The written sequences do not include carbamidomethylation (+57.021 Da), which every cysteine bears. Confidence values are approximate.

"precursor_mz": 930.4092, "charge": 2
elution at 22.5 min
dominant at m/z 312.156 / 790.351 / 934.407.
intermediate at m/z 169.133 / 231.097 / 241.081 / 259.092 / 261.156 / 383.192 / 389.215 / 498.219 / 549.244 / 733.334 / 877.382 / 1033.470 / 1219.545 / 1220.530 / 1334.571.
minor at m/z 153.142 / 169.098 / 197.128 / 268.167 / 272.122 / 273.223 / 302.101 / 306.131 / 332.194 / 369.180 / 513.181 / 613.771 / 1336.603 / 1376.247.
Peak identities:
* 261.16 = y3 +GGK
* 332.19 = y4 +A
* 389.22 = y5 +G
* 549.24 = y6 +C
* 733.33 = y8 +PS
* 790.35 = y9 +G
* 877.38 = y10 +S
* 934.41 = y11 +G
* 1033.47 = y12 +V
* 1219.55 = y14 +GE
* 1334.57 = y15 +D
* 259.09 = b2 +EE
* 241.08 = b2-H2O
* 231.10 = a2
* 169.10 = internal-AP
* 169.13 = internal-PV-CO
* 197.13 = internal-PV
* 268.17 = internal-APV
* 272.12 = internal-VDG
* 302.10 = internal-DGE
* 312.16 = internal-PVD
* 369.18 = internal-PVDG
* 383.19 = internal-APVD
* 498.22 = internal-PVDGE
Leading candidate: EEAPVDGEVGSGPSCGAGGK
Posterior probability: 99%
Formula: C74H118N22O32S; Precursor mass error: +1.9 ppm; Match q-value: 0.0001; Species: Madurella mycetomatis; Measured neutral mass: 1858.804 Da; Residues whose order the peaks leave open: A3-V5, G7-E8, P13-S14, G18-K20

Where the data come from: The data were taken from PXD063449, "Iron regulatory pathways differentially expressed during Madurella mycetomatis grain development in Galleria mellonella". organism=Madurella mycetomatis. Experimental condition: strain: MM55; material: mycelia; treatment: iron limitation; time: 7 days; medium: iron-deplete yeast nitrogen base with glucose and glutamine, pH 6.5; extract: SDS lysate, FASP tryptic digest. The protease used was trypsin. Fragmentation was carried out by HCD, with Q Exactive as the instrument.